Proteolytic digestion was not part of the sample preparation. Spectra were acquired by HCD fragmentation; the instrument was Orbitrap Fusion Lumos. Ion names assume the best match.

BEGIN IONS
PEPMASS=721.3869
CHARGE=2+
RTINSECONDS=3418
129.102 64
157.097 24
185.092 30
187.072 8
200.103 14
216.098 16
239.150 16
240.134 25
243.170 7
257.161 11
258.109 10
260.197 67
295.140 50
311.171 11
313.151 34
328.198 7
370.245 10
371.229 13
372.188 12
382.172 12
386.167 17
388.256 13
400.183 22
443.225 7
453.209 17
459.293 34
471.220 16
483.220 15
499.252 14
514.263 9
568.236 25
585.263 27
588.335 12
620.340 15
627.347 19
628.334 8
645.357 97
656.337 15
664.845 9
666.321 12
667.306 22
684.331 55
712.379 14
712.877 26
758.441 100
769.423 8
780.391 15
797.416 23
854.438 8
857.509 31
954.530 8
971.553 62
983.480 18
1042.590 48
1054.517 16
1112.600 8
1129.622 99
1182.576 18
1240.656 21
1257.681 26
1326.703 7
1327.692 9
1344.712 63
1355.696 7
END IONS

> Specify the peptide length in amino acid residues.
14 amino acid residues.

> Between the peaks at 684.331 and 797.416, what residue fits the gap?
The distance between the peaks is 113.085, which fits the residue mass of leucine or isoleucine (L/I), 113.084.

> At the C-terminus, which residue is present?
That is leucine or isoleucine (L/I).

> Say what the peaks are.
y(2) +KL 260.20, y(3) +Q 388.26, y(4) +A 459.29, y(5) +E 588.34, y(6) +G 645.36, y(7) +L 758.44, y(8) +V 857.51, y(9) +N 971.55, y(10) +A 1042.59, y(11) +S 1129.62, y(12) +Q 1257.68, y(13) +S 1344.71, b(2) +PS 185.09, b(3) +Q 313.15, b(4) +S 400.18, b(5) +A 471.22, b(6) +N 585.26, b(7) +V 684.33, b(8) +L 797.42, b(9) +G 854.44, b(10) +E 983.48, b(11) +A 1054.52, b(12) +Q 1182.58, y(2)-NH3 243.17, y(3)-H2O 370.25, y(3)-NH3 371.23, y(6)-H2O 627.35, y(6)-NH3 628.33, y(9)-NH3 954.53, y(11)-NH3 1112.60, y(12)-NH3 1240.66, y(12)-H2O++ 620.34, y(13)-H2O 1326.70, y(13)-NH3 1327.69, b(3)-H2O 295.14, b(4)-H2O 382.17, b(5)-H2O 453.21, b(6)-NH3 568.24, b(7)-H2O 666.32, b(7)-NH3 667.31, b(8)-NH3 780.39, a(2) 157.10, a(4) 372.19, a(5) 443.23, a(7) 656.34, a(8) 769.42, precursor-H2O++ 712.38, precursor-NH3++ 712.88, internal GE 187.07, internal AQ 200.10, internal SQ 216.10, internal QK 257.16, internal GEA 258.11, internal AQK 328.20, internal GEAQ 386.17

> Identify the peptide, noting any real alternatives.
1. PSQSANVLGEAQKL 0.99

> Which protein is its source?
Immunoglobulin G-binding protein A (spa, P38507, Staphylococcus aureus), residues 72 to 85.

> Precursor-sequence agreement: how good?
+1.4 ppm, based on a calculated m/z of 721.3859.

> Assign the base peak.
Assignment for m/z 758.441: y(7), i.e. the last 7 residues (LGEAQKL), charge 1+.